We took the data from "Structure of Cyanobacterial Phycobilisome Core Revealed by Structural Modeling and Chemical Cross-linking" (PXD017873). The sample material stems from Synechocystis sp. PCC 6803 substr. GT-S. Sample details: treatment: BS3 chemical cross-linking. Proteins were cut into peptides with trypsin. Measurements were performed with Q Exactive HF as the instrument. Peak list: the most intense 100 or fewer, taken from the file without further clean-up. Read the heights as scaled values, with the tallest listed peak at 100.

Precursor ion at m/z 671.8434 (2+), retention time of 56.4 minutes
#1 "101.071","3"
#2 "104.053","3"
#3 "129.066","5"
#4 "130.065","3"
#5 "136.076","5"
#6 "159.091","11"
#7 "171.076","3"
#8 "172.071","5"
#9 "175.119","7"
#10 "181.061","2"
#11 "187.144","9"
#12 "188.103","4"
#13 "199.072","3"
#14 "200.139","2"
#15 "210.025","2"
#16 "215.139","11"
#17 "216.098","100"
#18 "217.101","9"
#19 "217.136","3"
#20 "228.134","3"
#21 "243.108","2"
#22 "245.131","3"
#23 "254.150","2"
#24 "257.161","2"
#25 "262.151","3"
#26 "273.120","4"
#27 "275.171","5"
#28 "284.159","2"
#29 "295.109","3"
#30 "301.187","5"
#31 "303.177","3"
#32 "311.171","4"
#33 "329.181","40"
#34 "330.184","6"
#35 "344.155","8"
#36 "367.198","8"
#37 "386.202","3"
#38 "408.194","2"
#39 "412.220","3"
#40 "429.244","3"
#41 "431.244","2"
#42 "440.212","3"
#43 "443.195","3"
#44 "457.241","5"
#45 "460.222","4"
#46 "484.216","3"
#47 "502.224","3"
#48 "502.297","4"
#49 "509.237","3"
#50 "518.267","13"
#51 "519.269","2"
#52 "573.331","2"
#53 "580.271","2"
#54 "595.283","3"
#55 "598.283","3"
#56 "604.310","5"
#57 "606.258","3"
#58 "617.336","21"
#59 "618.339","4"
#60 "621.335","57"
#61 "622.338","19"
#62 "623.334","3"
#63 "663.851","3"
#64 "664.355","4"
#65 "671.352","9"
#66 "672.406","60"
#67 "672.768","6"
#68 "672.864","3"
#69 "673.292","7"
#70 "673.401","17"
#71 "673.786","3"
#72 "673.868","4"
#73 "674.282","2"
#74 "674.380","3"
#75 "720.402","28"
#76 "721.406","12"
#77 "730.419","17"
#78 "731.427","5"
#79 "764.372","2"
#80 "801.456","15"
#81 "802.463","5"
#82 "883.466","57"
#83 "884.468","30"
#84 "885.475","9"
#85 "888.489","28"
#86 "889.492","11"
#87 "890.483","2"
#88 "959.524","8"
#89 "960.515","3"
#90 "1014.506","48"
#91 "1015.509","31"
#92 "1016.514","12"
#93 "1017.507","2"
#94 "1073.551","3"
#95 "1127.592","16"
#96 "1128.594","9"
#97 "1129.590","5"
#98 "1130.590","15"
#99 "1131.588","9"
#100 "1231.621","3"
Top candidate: TNIMYVPYVSR 99%
Formula: C61H95N15O17S
Protein match: NAD(P)H-quinone oxidoreductase subunit H (ndhH, P27724)
Taxon: Synechocystis sp.
Assigned peaks:
* 175.12 = y1
* 262.15 = y2
* 621.34 = y5
* 311.17 = y5++
* 720.40 = y6
* 883.47 = y7
* 1014.51 = y8
* 1127.59 = y9
* 216.10 = b2
* 329.18 = b3
* 460.22 = b4
* 604.31 = y5-NH3
* 199.07 = b2-NH3
* 443.20 = b4-NH3
* 606.26 = b5-NH3
* 188.10 = a2
* 301.19 = a3
* 200.14 = internal NI-CO
* 217.14 = internal IM-CO
* 228.13 = internal NI
* 245.13 = internal IM
* 295.11 = internal MY
* 408.19 = internal IMY
* 104.05 = imm(M)
* 136.08 = imm(Y)
* 217.10 = b2 iso1
* 330.18 = b3 iso1
* 622.34 = y5 iso1
* 721.41 = y6 iso1
* 884.47 = y7 iso1
* 885.48 = y7 iso2
* 1015.51 = y8 iso1
* 1016.51 = y8 iso2
* 1128.59 = y9 iso1
* 1129.59 = y9 iso2